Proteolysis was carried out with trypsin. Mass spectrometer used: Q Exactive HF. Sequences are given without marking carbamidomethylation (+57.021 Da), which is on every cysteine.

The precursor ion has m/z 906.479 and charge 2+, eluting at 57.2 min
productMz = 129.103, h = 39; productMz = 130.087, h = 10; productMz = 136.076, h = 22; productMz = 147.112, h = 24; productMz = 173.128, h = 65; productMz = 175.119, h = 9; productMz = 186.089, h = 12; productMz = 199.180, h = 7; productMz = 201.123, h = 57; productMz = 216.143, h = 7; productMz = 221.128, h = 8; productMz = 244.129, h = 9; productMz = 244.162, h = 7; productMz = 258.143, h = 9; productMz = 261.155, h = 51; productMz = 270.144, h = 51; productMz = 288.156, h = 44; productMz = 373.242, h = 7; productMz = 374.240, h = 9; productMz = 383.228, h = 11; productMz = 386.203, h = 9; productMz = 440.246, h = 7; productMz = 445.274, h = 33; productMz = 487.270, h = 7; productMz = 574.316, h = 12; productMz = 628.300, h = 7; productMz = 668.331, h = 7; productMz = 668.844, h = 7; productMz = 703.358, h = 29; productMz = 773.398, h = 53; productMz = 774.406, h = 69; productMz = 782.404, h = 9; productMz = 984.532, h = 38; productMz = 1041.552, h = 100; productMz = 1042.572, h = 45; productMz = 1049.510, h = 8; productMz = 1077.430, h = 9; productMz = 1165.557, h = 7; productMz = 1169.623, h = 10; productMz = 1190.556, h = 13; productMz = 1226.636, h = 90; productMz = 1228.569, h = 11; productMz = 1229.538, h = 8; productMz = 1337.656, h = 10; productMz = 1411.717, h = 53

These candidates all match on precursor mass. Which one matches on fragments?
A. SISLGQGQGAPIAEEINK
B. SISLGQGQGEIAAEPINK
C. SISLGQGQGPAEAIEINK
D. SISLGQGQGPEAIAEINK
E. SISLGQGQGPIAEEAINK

E

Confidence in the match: near certain, 99%
Ion assignments: 129.10 y1-H2O, 130.09 y1-NH3, 147.11 y1, 173.13 a2, 186.09 internal GQ, 201.12 b2, 244.13 y2-NH3, 258.14 internal SLG, 261.16 y2, 270.14 b3-H2O, 288.16 b3, 374.24 y3, 383.23 b4-H2O, 386.20 internal SLGQ, 440.25 b5-H2O, 445.27 y4, 574.32 y5, 668.84 y13-H2O++, 703.36 y6, 774.41 y7, 984.53 y9, 1041.55 y10, 1169.62 y11, 1226.64 y12, 1337.66 y13-NH3, 1411.72 y14